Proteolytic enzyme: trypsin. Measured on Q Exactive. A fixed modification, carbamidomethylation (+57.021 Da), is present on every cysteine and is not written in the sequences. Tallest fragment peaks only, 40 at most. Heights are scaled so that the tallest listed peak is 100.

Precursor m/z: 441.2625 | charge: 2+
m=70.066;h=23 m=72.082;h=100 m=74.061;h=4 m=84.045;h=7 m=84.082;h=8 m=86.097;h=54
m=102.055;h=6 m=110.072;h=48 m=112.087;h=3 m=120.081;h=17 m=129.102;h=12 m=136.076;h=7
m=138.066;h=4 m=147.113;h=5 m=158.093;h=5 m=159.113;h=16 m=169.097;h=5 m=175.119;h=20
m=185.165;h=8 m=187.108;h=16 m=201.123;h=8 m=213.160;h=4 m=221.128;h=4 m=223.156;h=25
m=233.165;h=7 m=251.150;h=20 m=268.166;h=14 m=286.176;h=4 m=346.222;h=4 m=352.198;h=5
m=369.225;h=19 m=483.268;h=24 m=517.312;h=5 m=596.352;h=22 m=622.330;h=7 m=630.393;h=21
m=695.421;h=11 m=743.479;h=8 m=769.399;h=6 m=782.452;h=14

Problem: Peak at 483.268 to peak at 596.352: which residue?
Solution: gap=113.084; residue=leucine or isoleucine (L/I); residue mass=113.084

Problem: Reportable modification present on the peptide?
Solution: No modifications to list.

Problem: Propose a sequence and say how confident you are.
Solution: VSVINPPR
Confidence: 99%
Other candidates: none

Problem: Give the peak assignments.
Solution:
  175.119 y1 +R
  369.225 y3 +PP
  483.268 y4 +N
  596.352 y5 +I
  695.421 y6 +V
  782.452 y7 +S
  187.108 b2 +VS
  286.176 b3 +V
  158.093 y1-NH3
  352.198 y3-NH3
  169.097 b2-H2O
  268.166 b3-H2O
  159.113 a2
  185.165 internal VI-CO
  213.160 internal VI
  70.066 Imm-P
  72.082 Imm-V
  86.097 Imm-L/I
  112.087 Imm-R-NH3